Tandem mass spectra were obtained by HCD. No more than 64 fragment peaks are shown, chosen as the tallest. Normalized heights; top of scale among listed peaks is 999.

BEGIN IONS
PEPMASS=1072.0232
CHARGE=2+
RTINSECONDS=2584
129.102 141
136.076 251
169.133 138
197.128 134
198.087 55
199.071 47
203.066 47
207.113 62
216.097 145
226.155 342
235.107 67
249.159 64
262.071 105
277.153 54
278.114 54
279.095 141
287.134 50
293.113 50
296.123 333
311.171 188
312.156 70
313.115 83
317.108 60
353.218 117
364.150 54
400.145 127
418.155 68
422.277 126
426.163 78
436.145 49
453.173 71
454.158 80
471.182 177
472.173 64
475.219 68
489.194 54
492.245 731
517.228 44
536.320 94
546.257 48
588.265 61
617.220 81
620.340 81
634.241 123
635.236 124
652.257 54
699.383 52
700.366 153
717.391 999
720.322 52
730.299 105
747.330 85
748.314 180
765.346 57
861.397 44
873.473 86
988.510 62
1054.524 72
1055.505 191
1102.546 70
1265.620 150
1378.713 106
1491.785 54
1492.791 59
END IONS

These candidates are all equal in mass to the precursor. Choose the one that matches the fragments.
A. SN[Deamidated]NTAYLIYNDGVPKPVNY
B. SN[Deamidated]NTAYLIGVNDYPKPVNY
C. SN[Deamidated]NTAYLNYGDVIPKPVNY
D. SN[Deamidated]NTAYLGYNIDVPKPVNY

(A)
Series b and y, matched ions: 16 for A, 13 for B, 12 for C and 12 for D.

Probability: 90%
Not ruled out: SNN[Deamidated]TAYLIYNDGVPKPVNY [5%]
Assignments, assuming the first: 136.076 is imm(Y) | 169.133 is internal VP-CO | 197.128 is internal VP | 198.087 is internal NT-H2O | 203.066 is b2+ | 207.113 is internal AY-CO | 216.097 is internal NT | 226.155 is internal PK | 235.107 is internal AY | 249.159 is internal YL-CO | 277.153 is internal YL | 278.114 is y2-H2O+ | 279.095 is y2-NH3+ | 287.134 is internal NTA | 296.123 is y2+ | 311.171 is internal PVN | 317.108 is b3+ | 400.145 is b4-H2O+ | 418.155 is b4+ | 422.277 is internal VPKP | 471.182 is b5-H2O+ | 472.173 is b5-NH3+ | 475.219 is y4-NH3+ | 489.194 is b5+ | 492.245 is y4+ | 536.320 is internal PKPVN | 620.340 is y5+ | 634.241 is b6-H2O+ | 635.236 is b6-NH3+ | 652.257 is b6+ | 700.366 is y6-NH3+ | 717.391 is y6+ | 747.330 is b7-H2O+ | 748.314 is b7-NH3+ | 765.346 is b7+ | 861.397 is b8-NH3+ | 873.473 is y8+ | 988.510 is y9+ | 1102.546 is y10+ | 1265.620 is y11+ | 1378.713 is y12+ | 1491.785 is y13+ | 1492.791 is y13+ 13C